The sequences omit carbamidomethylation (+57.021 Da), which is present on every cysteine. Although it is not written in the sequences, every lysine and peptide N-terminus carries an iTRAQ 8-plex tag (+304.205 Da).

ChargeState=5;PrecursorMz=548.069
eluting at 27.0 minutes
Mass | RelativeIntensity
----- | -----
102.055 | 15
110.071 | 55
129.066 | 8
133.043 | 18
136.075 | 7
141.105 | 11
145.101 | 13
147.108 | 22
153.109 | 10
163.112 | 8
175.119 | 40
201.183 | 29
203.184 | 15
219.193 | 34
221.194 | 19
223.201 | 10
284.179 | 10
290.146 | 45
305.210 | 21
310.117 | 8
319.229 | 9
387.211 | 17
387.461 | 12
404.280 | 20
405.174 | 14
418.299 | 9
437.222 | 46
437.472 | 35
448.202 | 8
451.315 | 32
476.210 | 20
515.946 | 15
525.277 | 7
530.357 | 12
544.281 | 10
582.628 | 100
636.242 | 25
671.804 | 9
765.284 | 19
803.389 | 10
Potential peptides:
* VHKECCHGD(me)LLECADDR - 0.45
* VHKE(me)CCHGDLLECADDR - 0.35
* something unlisted - 0.20
Measured neutral mass: 2735.309 Da
Peaks accounted for (first sequence): 102.06 imm. E, 110.07 imm. H, 133.04 imm. C(cam), 175.12 y1, 290.15 y2, 404.28 b1, 405.17 y3, 476.21 y4, 582.63 b9+++, 636.24 y5, 765.28 y6

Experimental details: The sample analysed here came from Capra hircus. The sample: strain: Anhui white goat; material: ovary; itraq mix: prepubertal and pubertal ovaries. The proteins underwent trypsin digestion. MS instrument: Q Exactive HF.